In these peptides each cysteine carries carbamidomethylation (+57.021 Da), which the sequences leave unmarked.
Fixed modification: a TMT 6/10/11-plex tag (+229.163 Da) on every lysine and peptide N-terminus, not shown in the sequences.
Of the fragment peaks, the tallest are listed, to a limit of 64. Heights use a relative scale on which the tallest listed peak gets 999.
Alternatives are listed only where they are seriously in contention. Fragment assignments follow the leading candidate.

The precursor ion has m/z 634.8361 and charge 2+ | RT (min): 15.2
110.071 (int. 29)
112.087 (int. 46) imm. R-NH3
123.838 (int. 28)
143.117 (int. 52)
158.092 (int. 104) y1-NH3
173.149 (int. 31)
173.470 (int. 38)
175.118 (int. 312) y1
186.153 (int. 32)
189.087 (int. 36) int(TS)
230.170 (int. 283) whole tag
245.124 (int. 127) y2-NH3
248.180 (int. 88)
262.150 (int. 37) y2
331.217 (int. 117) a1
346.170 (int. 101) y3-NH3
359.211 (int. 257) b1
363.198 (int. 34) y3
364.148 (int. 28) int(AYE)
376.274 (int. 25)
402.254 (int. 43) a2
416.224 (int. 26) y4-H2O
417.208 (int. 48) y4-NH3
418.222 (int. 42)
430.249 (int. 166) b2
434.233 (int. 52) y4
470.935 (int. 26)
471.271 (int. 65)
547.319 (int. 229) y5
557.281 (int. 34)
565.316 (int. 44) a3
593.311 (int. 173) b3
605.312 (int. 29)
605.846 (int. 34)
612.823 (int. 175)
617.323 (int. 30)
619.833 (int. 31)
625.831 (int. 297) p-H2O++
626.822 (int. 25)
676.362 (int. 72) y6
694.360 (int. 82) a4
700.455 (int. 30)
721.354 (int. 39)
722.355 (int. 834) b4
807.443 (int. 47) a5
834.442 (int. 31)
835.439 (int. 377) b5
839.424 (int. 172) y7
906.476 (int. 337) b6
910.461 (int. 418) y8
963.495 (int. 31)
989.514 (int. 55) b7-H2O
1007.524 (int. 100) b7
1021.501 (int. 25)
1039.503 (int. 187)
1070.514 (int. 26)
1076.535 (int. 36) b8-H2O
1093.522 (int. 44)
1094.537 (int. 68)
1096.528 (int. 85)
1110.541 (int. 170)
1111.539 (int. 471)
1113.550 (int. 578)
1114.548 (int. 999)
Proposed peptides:
* EAYEIATSR | 99%
Calculated monoisotopic mass: 1267.6611 Da
Intensity explained: 59%
Backbone bonds with an ion: 8 of 8
Protein's organism: Chaetomium thermophilum
Neutral mass: 1267.658 Da

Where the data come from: The biological material was derived from Thermochaetoides thermophila. Experimental condition: strain: CGMCC 3.17990; material: mycelium; medium: CCM medium; time: 3 days growth; temperature: 30, 50 and 55 °C mixed in one TMT set; fraction: 7. Enzyme: trypsin. Mass spectrometer: Q Exactive Plus. Fragmentation method: HCD.